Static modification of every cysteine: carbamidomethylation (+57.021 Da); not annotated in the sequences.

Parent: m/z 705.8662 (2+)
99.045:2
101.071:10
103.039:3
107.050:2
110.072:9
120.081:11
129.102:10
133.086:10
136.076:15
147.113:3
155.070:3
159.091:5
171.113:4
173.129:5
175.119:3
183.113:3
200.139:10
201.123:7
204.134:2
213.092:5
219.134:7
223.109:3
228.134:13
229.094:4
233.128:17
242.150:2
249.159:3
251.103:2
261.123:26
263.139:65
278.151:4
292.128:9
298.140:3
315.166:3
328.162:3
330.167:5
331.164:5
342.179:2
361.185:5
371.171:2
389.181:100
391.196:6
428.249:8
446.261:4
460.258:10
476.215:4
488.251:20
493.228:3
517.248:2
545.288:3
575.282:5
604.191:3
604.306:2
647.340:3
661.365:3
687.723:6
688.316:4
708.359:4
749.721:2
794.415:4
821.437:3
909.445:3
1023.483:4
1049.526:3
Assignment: SKDTLYINNVPF
Probability correct: 98%
Modified residues: none | Formula: C65H99N15O20 | Share of listed intensity explained: 25% | Source protein: Single-stranded nucleic acid-binding protein (SBP1, P10080) | Position in protein: 184-195 | Precursor neutral mass: 1409.718 Da
Marked peaks: y2 263.139 | Imm-Y 136.076 | Imm-F 120.081 | internal YIN 391.196 | internal DTL 330.167 | b3 331.164 | b6 708.359 | internal NNV 328.162 | b7 821.437 | b5 545.288 | internal DTLY 493.228 | b9 1049.526 | internal INN 342.179

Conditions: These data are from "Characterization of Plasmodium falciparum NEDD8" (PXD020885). Source species: Saccharomyces cerevisiae. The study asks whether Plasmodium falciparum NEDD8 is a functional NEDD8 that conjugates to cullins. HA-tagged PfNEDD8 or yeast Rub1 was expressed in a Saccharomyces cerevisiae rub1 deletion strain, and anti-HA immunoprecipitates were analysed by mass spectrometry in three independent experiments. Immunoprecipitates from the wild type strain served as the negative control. Sample conditions: strain: BY4741; material: anti-HA immunoprecipitate of cell lysate; genotype: rub1 deletion expressing HA-tagged P. falciparum NEDD8; treatment: anti-HA immunoprecipitation; medium: YPD; extract: in-gel tryptic digest. Enzymatic digestion was performed using trypsin. MS2 spectra: HCD, acquired on Q Exactive HF.